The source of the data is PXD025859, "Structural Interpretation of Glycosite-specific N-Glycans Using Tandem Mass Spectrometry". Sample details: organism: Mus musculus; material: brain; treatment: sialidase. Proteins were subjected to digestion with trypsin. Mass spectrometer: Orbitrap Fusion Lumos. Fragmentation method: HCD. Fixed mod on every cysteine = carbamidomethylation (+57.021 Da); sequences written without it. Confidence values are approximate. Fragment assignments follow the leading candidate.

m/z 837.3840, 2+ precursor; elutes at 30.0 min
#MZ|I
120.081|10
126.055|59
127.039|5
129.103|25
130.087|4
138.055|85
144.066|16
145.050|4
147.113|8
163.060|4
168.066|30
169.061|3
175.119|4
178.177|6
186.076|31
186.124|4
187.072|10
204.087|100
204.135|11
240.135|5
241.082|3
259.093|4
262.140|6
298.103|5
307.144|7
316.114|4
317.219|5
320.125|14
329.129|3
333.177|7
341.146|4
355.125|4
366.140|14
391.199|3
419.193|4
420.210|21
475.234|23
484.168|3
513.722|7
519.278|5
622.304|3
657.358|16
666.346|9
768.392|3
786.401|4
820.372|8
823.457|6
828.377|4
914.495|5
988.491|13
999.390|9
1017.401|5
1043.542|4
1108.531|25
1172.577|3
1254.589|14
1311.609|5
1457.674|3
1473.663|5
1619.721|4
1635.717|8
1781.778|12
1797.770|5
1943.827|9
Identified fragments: 129.103: y1-H2O | 130.087: y1-NH3 | 147.113: y1 | 169.061: b2-H2O | 186.124: y2-H2O | 187.072: b2 | 204.135: y2 | 298.103: b3-H2O | 316.114: b3 | 317.219: y3 | 355.125: b4-H2O | 484.168: b5-H2O | 657.358: y6 | 768.392: y7-H2O | 786.401: y7 | 828.377: parent-H2O++ | 914.495: y8 | 999.390: b9-H2O | 1017.401: b9 | 1043.542: y9 | 1172.577: y10
ID: EGEGEEEKEPENLGK (prob. 0.90)
PTMs: none | Precursor error: +6.4 ppm | Share of listed intensity explained: 19% | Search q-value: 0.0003 | Precursor neutral mass: 1672.753 Da | Termini: one end was not made by the enzyme